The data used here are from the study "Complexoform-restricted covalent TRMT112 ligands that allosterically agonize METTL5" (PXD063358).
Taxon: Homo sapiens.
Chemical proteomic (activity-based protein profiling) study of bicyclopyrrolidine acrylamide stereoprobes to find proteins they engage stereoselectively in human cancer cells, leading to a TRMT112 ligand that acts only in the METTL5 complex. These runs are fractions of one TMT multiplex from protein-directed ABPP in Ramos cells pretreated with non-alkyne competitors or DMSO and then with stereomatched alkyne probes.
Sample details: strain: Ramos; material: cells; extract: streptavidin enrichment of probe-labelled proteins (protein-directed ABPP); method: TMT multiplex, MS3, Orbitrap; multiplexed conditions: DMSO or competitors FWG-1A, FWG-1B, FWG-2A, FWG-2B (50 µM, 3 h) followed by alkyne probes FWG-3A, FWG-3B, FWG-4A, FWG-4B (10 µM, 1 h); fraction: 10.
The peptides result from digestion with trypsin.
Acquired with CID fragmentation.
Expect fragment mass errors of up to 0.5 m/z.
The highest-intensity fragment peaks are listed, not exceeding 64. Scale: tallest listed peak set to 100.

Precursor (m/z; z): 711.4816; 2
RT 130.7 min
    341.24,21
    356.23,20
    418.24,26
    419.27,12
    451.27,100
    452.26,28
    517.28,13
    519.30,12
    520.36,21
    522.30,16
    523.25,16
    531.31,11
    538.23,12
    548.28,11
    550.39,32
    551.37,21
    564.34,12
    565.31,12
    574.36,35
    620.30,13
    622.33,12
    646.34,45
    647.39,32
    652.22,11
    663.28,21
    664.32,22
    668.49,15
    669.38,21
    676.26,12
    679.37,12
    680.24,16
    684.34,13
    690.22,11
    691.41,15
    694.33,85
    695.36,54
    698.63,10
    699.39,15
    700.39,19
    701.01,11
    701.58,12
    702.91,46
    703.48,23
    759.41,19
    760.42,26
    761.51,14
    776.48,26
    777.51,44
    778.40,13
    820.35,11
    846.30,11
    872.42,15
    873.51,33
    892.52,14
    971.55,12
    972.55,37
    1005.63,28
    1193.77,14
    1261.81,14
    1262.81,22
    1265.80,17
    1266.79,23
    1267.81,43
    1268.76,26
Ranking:
  [TMTpro]-LLDLLVK[TMTpro]: 0.99
Modified residues: a TMTpro tag on the N-terminus and a TMTpro tag on K7; Calculated monoisotopic mass: 1420.9514 Da; Mass error: -2.0 ppm; Cleavages seen: 6 of 6; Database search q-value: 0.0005; Order taken from the database: none
Labelled peaks: 418.24 is b1 | 451.27 is y1 | 452.26 is y1 M+1 | 531.31 is b2 | 550.39 is y2 | 646.34 is b3 | 663.28 is y3 | 702.91 is precursor-H2O^2 | 759.41 is b4 | 776.48 is y4 | 872.42 is b5 | 971.55 is b6